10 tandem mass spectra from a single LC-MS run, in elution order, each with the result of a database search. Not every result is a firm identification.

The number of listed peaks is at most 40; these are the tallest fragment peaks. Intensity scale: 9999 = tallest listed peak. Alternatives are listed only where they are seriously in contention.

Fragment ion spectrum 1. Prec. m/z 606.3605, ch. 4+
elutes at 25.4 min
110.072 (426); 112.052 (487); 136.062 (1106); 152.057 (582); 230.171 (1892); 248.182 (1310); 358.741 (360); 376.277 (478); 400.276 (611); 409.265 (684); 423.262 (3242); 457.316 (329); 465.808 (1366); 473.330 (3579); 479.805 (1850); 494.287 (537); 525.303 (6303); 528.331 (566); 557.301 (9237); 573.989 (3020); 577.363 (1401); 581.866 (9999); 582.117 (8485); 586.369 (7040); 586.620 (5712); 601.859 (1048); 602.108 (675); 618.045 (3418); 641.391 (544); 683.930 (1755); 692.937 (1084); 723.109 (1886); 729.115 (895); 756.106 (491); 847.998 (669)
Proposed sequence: [TMT6plex]-K[TMT6plex]EEIPVQEK[TMT6plex]T[Phospho]PK[TMT6plex] (confident)
Modified residues: a TMT 6/10/11-plex tag on the N-terminus, a TMT 6/10/11-plex tag on K1, a TMT 6/10/11-plex tag on K9, phosphorylation on T10 and a TMT 6/10/11-plex tag on K12
Measured neutral mass: 2421.413 Da
What each peak is:
110.072 (426) [unknown]; 112.052 (487) [unknown]; 136.062 (1106) [unknown]; 152.057 (582) [unknown]; 230.171 (1892) [tag ion]; 248.182 (1310) [unknown]; 358.741 (360) [b2^2+]; 376.277 (478) [y1]; 400.276 (611) [unknown]; 409.265 (684) [unknown]; 423.262 (3242) [b3^2+]; 457.316 (329) [y4-98^2+]; 465.808 (1366) [unknown]; 473.330 (3579) [y2]; 479.805 (1850) [b4^2+]; 494.287 (537) [unknown]; 525.303 (6303) [unknown]; 528.331 (566) [b5^2+]; 557.301 (9237) [unknown]; 573.989 (3020) [unknown]; 577.363 (1401) [unknown]; 581.866 (9999) [parent-98^4+]; 582.117 (8485) [parent-98^4+ M+1]; 586.369 (7040) [unknown]; 586.620 (5712) [unknown]; 601.859 (1048) [parent-18^4+]; 602.108 (675) [parent-17^4+]; 618.045 (3418) [unknown]; 641.391 (544) [unknown]; 683.930 (1755) [y8-98^2+]; 692.937 (1084) [unknown]; 723.109 (1886) [unknown]; 729.115 (895) [unknown]; 756.106 (491) [unknown]; 847.998 (669) [unknown]

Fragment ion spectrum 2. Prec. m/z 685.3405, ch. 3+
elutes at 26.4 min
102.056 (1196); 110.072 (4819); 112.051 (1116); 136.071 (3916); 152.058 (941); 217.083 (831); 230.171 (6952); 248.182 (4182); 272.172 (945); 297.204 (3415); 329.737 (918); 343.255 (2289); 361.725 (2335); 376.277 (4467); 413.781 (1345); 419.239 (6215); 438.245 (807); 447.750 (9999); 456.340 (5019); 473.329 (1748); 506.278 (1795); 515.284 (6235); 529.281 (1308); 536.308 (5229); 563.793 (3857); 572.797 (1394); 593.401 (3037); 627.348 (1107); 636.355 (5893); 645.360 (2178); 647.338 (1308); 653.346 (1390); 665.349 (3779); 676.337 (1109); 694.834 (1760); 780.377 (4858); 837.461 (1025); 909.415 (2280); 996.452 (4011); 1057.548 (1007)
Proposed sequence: [+229.1629]-IIHEDGYSEDEC[+58.0055]K[+229.1629] (fairly confident)
Measured neutral mass: 2053.000 Da
What each peak is:
102.056 (1196) [immonium E]; 110.072 (4819) [immonium H]; 112.051 (1116) [unknown]; 136.071 (3916) [unknown]; 152.058 (941) [unknown]; 217.083 (831) [int. SE]; 230.171 (6952) [tag ion]; 248.182 (4182) [unknown]; 272.172 (945) [unknown]; 297.204 (3415) [b3^2+]; 329.737 (918) [unknown]; 343.255 (2289) [b1]; 361.725 (2335) [b4^2+]; 376.277 (4467) [y1]; 413.781 (1345) [unknown]; 419.239 (6215) [b5^2+]; 438.245 (807) [unknown]; 447.750 (9999) [b6^2+]; 456.340 (5019) [b2]; 473.329 (1748) [unknown]; 506.278 (1795) [unknown]; 515.284 (6235) [unknown]; 529.281 (1308) [b7^2+]; 536.308 (5229) [unknown]; 563.793 (3857) [b8-18^2+]; 572.797 (1394) [b8^2+]; 593.401 (3037) [b3]; 627.348 (1107) [unknown]; 636.355 (5893) [unknown]; 645.360 (2178) [unknown]; 647.338 (1308) [unknown]; 653.346 (1390) [unknown]; 665.349 (3779) [unknown]; 676.337 (1109) [unknown]; 694.834 (1760) [b10^2+]; 780.377 (4858) [unknown]; 837.461 (1025) [unknown]; 909.415 (2280) [unknown]; 996.452 (4011) [unknown]; 1057.548 (1007) [b7]

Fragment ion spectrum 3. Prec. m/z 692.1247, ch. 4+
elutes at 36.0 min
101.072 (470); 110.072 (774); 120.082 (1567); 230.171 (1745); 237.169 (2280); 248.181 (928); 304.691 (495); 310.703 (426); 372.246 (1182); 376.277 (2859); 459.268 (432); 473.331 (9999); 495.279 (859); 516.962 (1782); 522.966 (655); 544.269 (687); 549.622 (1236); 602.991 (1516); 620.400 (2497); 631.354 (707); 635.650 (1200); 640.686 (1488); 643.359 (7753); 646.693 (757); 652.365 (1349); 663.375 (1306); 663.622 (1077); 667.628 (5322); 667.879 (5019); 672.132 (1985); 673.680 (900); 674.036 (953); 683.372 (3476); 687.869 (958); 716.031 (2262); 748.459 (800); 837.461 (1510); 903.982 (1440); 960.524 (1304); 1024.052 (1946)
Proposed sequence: [TMT6plex]-S[Phospho]K[TMT6plex]SMDK[TMT6plex]SDEELQFPK[TMT6plex] (tentative) / [TMT6plex]-SK[TMT6plex]S[Phospho]MDK[TMT6plex]SDEELQFPK[TMT6plex] (tentative)
Measured neutral mass: 2764.470 Da
What each peak is, taking the likeliest candidate:
101.072 (470) [immonium Q]; 110.072 (774) [unknown]; 120.082 (1567) [immonium F]; 230.171 (1745) [tag ion]; 237.169 (2280) [y2^2+]; 248.181 (928) [unknown]; 304.691 (495) [unknown]; 310.703 (426) [y3^2+]; 372.246 (1182) [b3-98^2+]; 376.277 (2859) [y1]; 459.268 (432) [unknown]; 473.331 (9999) [y2]; 495.279 (859) [b5-98^2+]; 516.962 (1782) [unknown]; 522.966 (655) [unknown]; 544.269 (687) [b5^2+]; 549.622 (1236) [b8^3+]; 602.991 (1516) [unknown]; 620.400 (2497) [y3]; 631.354 (707) [unknown]; 635.650 (1200) [b10^3+]; 640.686 (1488) [unknown]; 643.359 (7753) [unknown]; 646.693 (757) [unknown]; 652.365 (1349) [unknown]; 663.375 (1306) [unknown]; 663.622 (1077) [unknown]; 667.628 (5322) [parent-98^4+]; 667.879 (5019) [parent-98^4+ M+1]; 672.132 (1985) [unknown]; 673.680 (900) [unknown]; 674.036 (953) [unknown]; 683.372 (3476) [unknown]; 687.869 (958) [parent-17^4+]; 716.031 (2262) [b12^3+]; 748.459 (800) [y4]; 837.461 (1510) [unknown]; 903.982 (1440) [b10-98^2+]; 960.524 (1304) [b11-98^2+]; 1024.052 (1946) [unknown]

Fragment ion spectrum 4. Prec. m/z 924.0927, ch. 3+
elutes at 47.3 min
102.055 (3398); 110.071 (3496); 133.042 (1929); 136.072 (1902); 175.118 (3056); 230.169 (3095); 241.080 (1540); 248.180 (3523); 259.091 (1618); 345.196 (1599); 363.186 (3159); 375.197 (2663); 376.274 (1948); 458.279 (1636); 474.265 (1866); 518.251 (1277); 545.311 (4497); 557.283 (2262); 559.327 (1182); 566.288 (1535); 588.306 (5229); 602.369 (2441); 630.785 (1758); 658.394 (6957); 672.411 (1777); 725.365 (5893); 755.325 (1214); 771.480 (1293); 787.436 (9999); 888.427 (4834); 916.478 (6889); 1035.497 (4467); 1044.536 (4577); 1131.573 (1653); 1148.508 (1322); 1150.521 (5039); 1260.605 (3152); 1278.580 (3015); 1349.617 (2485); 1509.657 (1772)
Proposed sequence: [+229.1629]-DLSIEEQSEC[+58.0055]AQDFYHNVAER (fairly confident)
Measured neutral mass: 2769.256 Da
What each peak is:
102.055 (3398) [immonium E]; 110.071 (3496) [immonium H]; 133.042 (1929) [unknown]; 136.072 (1902) [unknown]; 175.118 (3056) [y1]; 230.169 (3095) [tag ion]; 241.080 (1540) [int. EE-18]; 248.180 (3523) [unknown]; 259.091 (1618) [int. EE]; 345.196 (1599) [b1]; 363.186 (3159) [y6^2+]; 375.197 (2663) [y3]; 376.274 (1948) [unknown]; 458.279 (1636) [b2]; 474.265 (1866) [y4]; 518.251 (1277) [y8^2+]; 545.311 (4497) [b3]; 557.283 (2262) [unknown]; 559.327 (1182) [unknown]; 566.288 (1535) [unknown]; 588.306 (5229) [y5]; 602.369 (2441) [unknown]; 630.785 (1758) [y10-18^2+]; 658.394 (6957) [b4]; 672.411 (1777) [unknown]; 725.365 (5893) [y6]; 755.325 (1214) [unknown]; 771.480 (1293) [unknown]; 787.436 (9999) [b5]; 888.427 (4834) [y7]; 916.478 (6889) [b6]; 1035.497 (4467) [y8]; 1044.536 (4577) [b7]; 1131.573 (1653) [b8]; 1148.508 (1322) [unknown]; 1150.521 (5039) [y9]; 1260.605 (3152) [b9]; 1278.580 (3015) [y10]; 1349.617 (2485) [y11]; 1509.657 (1772) [unknown]

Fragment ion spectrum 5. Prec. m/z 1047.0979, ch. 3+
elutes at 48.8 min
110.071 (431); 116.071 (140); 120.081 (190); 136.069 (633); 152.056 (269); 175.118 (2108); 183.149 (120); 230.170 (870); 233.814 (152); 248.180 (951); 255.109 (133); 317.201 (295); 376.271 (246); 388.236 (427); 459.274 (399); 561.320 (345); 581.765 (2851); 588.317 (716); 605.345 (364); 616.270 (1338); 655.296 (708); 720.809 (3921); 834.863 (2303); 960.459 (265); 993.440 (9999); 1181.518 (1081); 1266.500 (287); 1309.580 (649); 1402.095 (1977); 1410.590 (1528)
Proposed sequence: [TMT6plex]-SAAEM[Oxidation]YGS[Phospho]SFDLDYDFQRDYYDR (tentative) / [TMT6plex]-SAAEM[Oxidation]YGSS[Phospho]FDLDYDFQRDYYDR (doubtful) / [TMT6plex]-SAAEM[Oxidation]Y[Phospho]GSSFDLDYDFQRDYYDR (doubtful)
Measured neutral mass: 3138.272 Da
What each peak is, taking the likeliest candidate:
110.071 (431) [unknown]; 116.071 (140) [unknown]; 120.081 (190) [immonium F]; 136.069 (633) [unknown]; 152.056 (269) [unknown]; 175.118 (2108) [y1]; 183.149 (120) [unknown]; 230.170 (870) [tag ion]; 233.814 (152) [unknown]; 248.180 (951) [unknown]; 255.109 (133) [unknown]; 317.201 (295) [b1]; 376.271 (246) [unknown]; 388.236 (427) [b2]; 459.274 (399) [b3]; 561.320 (345) [unknown]; 581.765 (2851) [y8^2+]; 588.317 (716) [b4]; 605.345 (364) [unknown]; 616.270 (1338) [y4]; 655.296 (708) [unknown]; 720.809 (3921) [y10^2+]; 834.863 (2303) [y12^2+]; 960.459 (265) [unknown]; 993.440 (9999) [unknown]; 1181.518 (1081) [unknown]; 1266.500 (287) [unknown]; 1309.580 (649) [unknown]; 1402.095 (1977) [unknown]; 1410.590 (1528) [unknown]

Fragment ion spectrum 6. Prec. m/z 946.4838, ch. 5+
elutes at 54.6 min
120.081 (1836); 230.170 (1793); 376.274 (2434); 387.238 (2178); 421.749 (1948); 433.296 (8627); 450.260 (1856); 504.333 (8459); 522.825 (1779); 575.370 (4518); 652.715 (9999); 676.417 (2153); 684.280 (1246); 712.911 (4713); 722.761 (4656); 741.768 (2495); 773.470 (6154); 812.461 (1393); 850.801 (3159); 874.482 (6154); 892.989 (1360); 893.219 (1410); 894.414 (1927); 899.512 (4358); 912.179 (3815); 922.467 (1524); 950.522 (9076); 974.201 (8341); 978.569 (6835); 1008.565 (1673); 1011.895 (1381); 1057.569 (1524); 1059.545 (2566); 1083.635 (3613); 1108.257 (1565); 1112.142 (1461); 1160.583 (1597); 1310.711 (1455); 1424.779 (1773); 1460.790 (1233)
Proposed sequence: [+229.1629]-K[+229.1629]EGITGPPADSSK[+229.1629]PIGPDDAIDALSSDFTC[+58.0055]GS[+79.9663]PTAAGK[+229.1629] (fairly confident)
Measured neutral mass: 4727.383 Da
What each peak is:
120.081 (1836) [immonium F]; 230.170 (1793) [tag ion]; 376.274 (2434) [y1]; 387.238 (2178) [y6^2+]; 421.749 (1948) [y7-98^2+]; 433.296 (8627) [y2]; 450.260 (1856) [y8-98^2+]; 504.333 (8459) [y3]; 522.825 (1779) [b6^2+]; 575.370 (4518) [y4]; 652.715 (9999) [b13^3+]; 676.417 (2153) [y5]; 684.280 (1246) [unknown]; 712.911 (4713) [b10^2+]; 722.761 (4656) [b15^3+]; 741.768 (2495) [b16^3+]; 773.470 (6154) [y6]; 812.461 (1393) [b18^3+]; 850.801 (3159) [b19^3+]; 874.482 (6154) [b20^3+]; 892.989 (1360) [unknown]; 893.219 (1410) [unknown]; 894.414 (1927) [unknown]; 899.512 (4358) [y8-98]; 912.179 (3815) [b21^3+]; 922.467 (1524) [unknown]; 950.522 (9076) [b22^3+]; 974.201 (8341) [b23^3+]; 978.569 (6835) [b13^2+]; 1008.565 (1673) [unknown]; 1011.895 (1381) [b24^3+]; 1057.569 (1524) [unknown]; 1059.545 (2566) [unknown]; 1083.635 (3613) [b15^2+]; 1108.257 (1565) [b27^3+]; 1112.142 (1461) [b16^2+]; 1160.583 (1597) [unknown]; 1310.711 (1455) [unknown]; 1424.779 (1773) [unknown]; 1460.790 (1233) [b23^2+]

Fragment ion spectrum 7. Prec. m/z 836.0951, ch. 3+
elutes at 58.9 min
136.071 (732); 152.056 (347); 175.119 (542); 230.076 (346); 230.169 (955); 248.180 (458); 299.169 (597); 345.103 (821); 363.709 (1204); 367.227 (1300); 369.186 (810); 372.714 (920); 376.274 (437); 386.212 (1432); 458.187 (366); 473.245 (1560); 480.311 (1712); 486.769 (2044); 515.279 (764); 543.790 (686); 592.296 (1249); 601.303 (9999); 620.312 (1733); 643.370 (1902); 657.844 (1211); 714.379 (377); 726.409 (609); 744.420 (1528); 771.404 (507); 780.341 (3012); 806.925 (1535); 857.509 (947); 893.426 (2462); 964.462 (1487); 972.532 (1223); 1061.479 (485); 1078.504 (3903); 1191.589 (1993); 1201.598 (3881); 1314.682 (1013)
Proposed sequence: [+229.1629]-HLYTLDGGDIINALC[+58.0055]FSPNR (fairly confident)
Measured neutral mass: 2505.263 Da
What each peak is:
136.071 (732) [unknown]; 152.056 (347) [unknown]; 175.119 (542) [y1]; 230.076 (346) [int. DGG]; 230.169 (955) [tag ion]; 248.180 (458) [unknown]; 299.169 (597) [int. INA]; 345.103 (821) [int. DGGD]; 363.709 (1204) [b4-18^2+]; 367.227 (1300) [b1]; 369.186 (810) [y3-17]; 372.714 (920) [b4^2+]; 376.274 (437) [unknown]; 386.212 (1432) [y3]; 458.187 (366) [unknown]; 473.245 (1560) [y4]; 480.311 (1712) [b2]; 486.769 (2044) [b6^2+]; 515.279 (764) [b7^2+]; 543.790 (686) [b8^2+]; 592.296 (1249) [b9-18^2+]; 601.303 (9999) [b9^2+]; 620.312 (1733) [y5]; 643.370 (1902) [b3]; 657.844 (1211) [b10^2+]; 714.379 (377) [b11^2+]; 726.409 (609) [b4-18]; 744.420 (1528) [b4]; 771.404 (507) [b12^2+]; 780.341 (3012) [unknown]; 806.925 (1535) [b13^2+]; 857.509 (947) [b5]; 893.426 (2462) [unknown]; 964.462 (1487) [unknown]; 972.532 (1223) [b6]; 1061.479 (485) [y9-18]; 1078.504 (3903) [unknown]; 1191.589 (1993) [unknown]; 1201.598 (3881) [b9]; 1314.682 (1013) [b10]

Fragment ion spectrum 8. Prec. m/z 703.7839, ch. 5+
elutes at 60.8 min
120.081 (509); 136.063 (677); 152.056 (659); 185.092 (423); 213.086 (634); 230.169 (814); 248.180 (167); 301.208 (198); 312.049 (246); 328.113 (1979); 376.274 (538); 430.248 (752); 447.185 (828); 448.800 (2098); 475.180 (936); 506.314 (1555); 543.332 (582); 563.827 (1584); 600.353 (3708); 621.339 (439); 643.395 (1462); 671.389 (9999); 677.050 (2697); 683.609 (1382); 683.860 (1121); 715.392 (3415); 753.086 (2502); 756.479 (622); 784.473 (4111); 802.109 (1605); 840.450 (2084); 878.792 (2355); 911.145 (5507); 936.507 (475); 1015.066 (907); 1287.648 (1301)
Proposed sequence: [TMT6plex]-AELGALPDDFIDSLEK[TMT6plex]TDDDK[TMT6plex]YK[TMT6plex] (confident)
Modified residues: a TMT 6/10/11-plex tag on the N-terminus, a TMT 6/10/11-plex tag on K16, a TMT 6/10/11-plex tag on K21 and a TMT 6/10/11-plex tag on K23
Measured neutral mass: 3513.883 Da
What each peak is:
120.081 (509) [immonium F]; 136.063 (677) [unknown]; 152.056 (659) [unknown]; 185.092 (423) [int. PD-28]; 213.086 (634) [int. PD]; 230.169 (814) [tag ion]; 248.180 (167) [unknown]; 301.208 (198) [b1]; 312.049 (246) [unknown]; 328.113 (1979) [int. PDD]; 376.274 (538) [y1]; 430.248 (752) [b2]; 447.185 (828) [unknown]; 448.800 (2098) [y3^2+]; 475.180 (936) [int. PDDF]; 506.314 (1555) [y4^2+]; 543.332 (582) [b3]; 563.827 (1584) [y5^2+]; 600.353 (3708) [b4]; 621.339 (439) [y6^2+]; 643.395 (1462) [a5]; 671.389 (9999) [b5]; 677.050 (2697) [y11^3+]; 683.609 (1382) [unknown]; 683.860 (1121) [unknown]; 715.392 (3415) [y12^3+]; 753.086 (2502) [y13^3+]; 756.479 (622) [a6]; 784.473 (4111) [b6]; 802.109 (1605) [y14^3+]; 840.450 (2084) [y15^3+]; 878.792 (2355) [y16^3+]; 911.145 (5507) [y17^3+]; 936.507 (475) [unknown]; 1015.066 (907) [y11^2+]; 1287.648 (1301) [unknown]

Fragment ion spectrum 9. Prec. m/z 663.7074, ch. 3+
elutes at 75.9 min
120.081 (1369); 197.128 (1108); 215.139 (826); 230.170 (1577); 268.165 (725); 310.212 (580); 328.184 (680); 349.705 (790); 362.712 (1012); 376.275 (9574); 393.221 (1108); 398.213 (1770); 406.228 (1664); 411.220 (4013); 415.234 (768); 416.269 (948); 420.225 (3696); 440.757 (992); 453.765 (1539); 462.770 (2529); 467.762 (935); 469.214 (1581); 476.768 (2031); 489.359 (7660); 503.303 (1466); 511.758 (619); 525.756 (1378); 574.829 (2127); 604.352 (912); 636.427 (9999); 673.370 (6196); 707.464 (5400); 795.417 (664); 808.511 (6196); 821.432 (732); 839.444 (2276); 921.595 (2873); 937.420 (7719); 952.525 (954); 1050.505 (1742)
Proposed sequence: [TMT6plex]-SVSTS[Phospho]PSILTAFLK[TMT6plex] (confident)
Modified residues: a TMT 6/10/11-plex tag on the N-terminus, phosphorylation on S5 and a TMT 6/10/11-plex tag on K14
Measured neutral mass: 1988.100 Da
What each peak is:
120.081 (1369) [immonium F]; 197.128 (1108) [int. LT-18]; 215.139 (826) [int. LT]; 230.170 (1577) [tag ion]; 268.165 (725) [unknown]; 310.212 (580) [unknown]; 328.184 (680) [unknown]; 349.705 (790) [unknown]; 362.712 (1012) [unknown]; 376.275 (9574) [y1]; 393.221 (1108) [unknown]; 398.213 (1770) [unknown]; 406.228 (1664) [unknown]; 411.220 (4013) [unknown]; 415.234 (768) [unknown]; 416.269 (948) [b2]; 420.225 (3696) [unknown]; 440.757 (992) [unknown]; 453.765 (1539) [unknown]; 462.770 (2529) [unknown]; 467.762 (935) [unknown]; 469.214 (1581) [unknown]; 476.768 (2031) [unknown]; 489.359 (7660) [y2]; 503.303 (1466) [b3]; 511.758 (619) [unknown]; 525.756 (1378) [unknown]; 574.829 (2127) [unknown]; 604.352 (912) [b4]; 636.427 (9999) [y3]; 673.370 (6196) [b5-98]; 707.464 (5400) [y4]; 795.417 (664) [unknown]; 808.511 (6196) [y5]; 821.432 (732) [unknown]; 839.444 (2276) [unknown]; 921.595 (2873) [y6]; 937.420 (7719) [b7-18]; 952.525 (954) [unknown]; 1050.505 (1742) [b8-18]

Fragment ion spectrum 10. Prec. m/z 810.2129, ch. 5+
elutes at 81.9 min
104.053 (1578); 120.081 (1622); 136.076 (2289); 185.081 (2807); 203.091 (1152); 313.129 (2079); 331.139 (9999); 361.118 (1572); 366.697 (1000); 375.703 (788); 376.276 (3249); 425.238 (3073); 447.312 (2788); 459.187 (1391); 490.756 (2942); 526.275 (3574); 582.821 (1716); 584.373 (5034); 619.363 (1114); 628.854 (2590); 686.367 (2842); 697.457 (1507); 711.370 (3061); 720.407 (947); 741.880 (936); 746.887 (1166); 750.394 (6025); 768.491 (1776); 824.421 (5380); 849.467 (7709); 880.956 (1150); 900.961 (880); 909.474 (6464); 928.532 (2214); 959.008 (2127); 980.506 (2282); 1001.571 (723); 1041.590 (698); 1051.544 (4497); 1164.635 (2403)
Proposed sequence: [+229.1629]-FQSSAVMALQEAC[+58.0055]EAYLVGLFEDTNLC[+58.0055]AIHAK[+229.1629] (fairly confident)
Measured neutral mass: 4046.028 Da
What each peak is:
104.053 (1578) [immonium M]; 120.081 (1622) [immonium F]; 136.076 (2289) [immonium Y]; 185.081 (2807) [unknown]; 203.091 (1152) [unknown]; 313.129 (2079) [unknown]; 331.139 (9999) [unknown]; 361.118 (1572) [unknown]; 366.697 (1000) [unknown]; 375.703 (788) [unknown]; 376.276 (3249) [y1]; 425.238 (3073) [unknown]; 447.312 (2788) [y2]; 459.187 (1391) [unknown]; 490.756 (2942) [unknown]; 526.275 (3574) [unknown]; 582.821 (1716) [unknown]; 584.373 (5034) [y3]; 619.363 (1114) [unknown]; 628.854 (2590) [unknown]; 686.367 (2842) [unknown]; 697.457 (1507) [y4]; 711.370 (3061) [unknown]; 720.407 (947) [unknown]; 741.880 (936) [unknown]; 746.887 (1166) [unknown]; 750.394 (6025) [b5]; 768.491 (1776) [y5]; 824.421 (5380) [unknown]; 849.467 (7709) [b6]; 880.956 (1150) [unknown]; 900.961 (880) [y14-18^2+]; 909.474 (6464) [unknown]; 928.532 (2214) [unknown]; 959.008 (2127) [unknown]; 980.506 (2282) [b7]; 1001.571 (723) [unknown]; 1041.590 (698) [unknown]; 1051.544 (4497) [b8]; 1164.635 (2403) [b9]

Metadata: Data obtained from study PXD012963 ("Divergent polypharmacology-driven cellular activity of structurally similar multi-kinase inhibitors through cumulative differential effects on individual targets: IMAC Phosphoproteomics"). The specimen is from Homo sapiens. Experimental condition: strain: NCI-H1155; material: cells; health: lung cancer cell line; dose: 1 µM; time: 3 h; extract: IMAC phosphopeptide enrichment; tmt channels: DMSO vehicle, foretinib, cabozantinib (duplicates each). Digestion enzyme: trypsin. These spectra were measured on Q Exactive.